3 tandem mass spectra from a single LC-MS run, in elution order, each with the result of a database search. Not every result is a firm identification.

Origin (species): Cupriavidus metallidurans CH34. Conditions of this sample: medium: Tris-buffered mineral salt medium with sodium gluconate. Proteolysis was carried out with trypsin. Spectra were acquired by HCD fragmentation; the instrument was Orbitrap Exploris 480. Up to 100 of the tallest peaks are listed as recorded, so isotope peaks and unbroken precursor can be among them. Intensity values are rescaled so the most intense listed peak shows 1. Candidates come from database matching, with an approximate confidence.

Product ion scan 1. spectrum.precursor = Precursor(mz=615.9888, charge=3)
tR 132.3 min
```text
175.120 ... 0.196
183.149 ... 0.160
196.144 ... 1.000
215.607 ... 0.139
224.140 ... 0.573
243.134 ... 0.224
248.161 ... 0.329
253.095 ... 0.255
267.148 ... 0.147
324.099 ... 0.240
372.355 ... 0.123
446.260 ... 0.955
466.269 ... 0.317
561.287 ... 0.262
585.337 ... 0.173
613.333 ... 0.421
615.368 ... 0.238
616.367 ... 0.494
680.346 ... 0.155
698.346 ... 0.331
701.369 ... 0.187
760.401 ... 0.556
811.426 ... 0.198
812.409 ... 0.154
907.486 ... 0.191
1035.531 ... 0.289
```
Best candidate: QILE(-18.01)FFFQIHDPTTK
Assignment confidence: toss-up, 60%
Neutral mass: 1844.945 Da
Labelled peaks:
b2-H2O	224.140
y2	248.161
internal-HD	253.095
y4	446.260
b4	466.269
y5	561.287
a5	585.337
b5	613.333
y6	698.346
b6	760.401
y7	811.426
b8	1035.531

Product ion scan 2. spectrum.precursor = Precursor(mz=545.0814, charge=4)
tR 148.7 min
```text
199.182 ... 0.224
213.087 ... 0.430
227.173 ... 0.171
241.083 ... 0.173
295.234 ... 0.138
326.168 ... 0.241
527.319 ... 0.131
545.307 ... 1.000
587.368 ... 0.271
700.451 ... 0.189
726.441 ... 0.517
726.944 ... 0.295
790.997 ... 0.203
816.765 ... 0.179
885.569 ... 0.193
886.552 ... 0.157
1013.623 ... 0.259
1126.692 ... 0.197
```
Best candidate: EELLIKPDILQK(+57.02)IWILR
Assignment confidence: toss-up, 40%
Neutral mass: 2176.296 Da
Labelled peaks:
internal-LL-CO	199.182
internal-PD	213.087
internal-LL	227.173
b2-H2O	241.083
y4	587.368
y5	700.451
b6	726.441
y6	885.569
y7	1013.623

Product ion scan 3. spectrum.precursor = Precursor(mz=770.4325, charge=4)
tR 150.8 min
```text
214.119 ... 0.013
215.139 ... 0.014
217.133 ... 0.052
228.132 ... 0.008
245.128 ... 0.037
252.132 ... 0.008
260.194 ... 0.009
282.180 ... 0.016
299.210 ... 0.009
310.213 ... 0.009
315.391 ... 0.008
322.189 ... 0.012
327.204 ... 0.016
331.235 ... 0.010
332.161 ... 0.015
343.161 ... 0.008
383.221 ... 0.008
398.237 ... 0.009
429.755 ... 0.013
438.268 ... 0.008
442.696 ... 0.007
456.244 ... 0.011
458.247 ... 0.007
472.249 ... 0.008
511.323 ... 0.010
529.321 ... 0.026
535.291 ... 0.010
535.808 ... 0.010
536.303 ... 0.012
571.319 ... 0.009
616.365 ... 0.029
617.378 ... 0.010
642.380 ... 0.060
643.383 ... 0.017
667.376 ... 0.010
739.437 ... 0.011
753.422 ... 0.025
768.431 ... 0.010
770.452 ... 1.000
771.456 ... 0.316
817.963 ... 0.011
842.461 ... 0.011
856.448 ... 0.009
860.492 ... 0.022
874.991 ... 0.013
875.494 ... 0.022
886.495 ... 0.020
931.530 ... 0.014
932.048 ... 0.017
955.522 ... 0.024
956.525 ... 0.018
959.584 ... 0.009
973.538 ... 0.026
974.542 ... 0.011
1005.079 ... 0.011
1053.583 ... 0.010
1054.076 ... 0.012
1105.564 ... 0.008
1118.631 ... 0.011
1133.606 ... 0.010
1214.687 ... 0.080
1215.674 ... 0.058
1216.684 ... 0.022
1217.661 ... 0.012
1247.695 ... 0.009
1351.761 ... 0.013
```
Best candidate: ITLK(+57.02)EPFSPFINVLAHPSAVMISPTALK
Assignment confidence: likely, 70%
Neutral mass: 3077.701 Da
Labelled peaks:
internal-NV	214.119
b2	215.139
internal-PF-CO	217.133
internal-IN	228.132
internal-PF	245.128
y2	260.194
internal-LK(+57.02)	299.210
b3-H2O	310.213
internal-LAH	322.189
internal-INV	327.204
y3	331.235
internal-PFS	332.161
internal-NVLA	398.237
y5-H2O	511.323
b9 2+	535.808
y6	616.365
b5	642.380
b5 isotope	643.383
y13-H2O 2+	667.376
b6	739.437
y15 2+	768.431
y16 2+	817.963
y8	860.492
y17 2+	874.991
y17 2+ isotope	875.494
b7	886.495
y18 2+	931.530
y26 3+	955.522
b8	973.538
b8 isotope	974.542
y19 2+	1005.079
y20 2+	1053.583
y20 2+ isotope	1054.076
y12	1214.687
b10	1217.661
y13	1351.761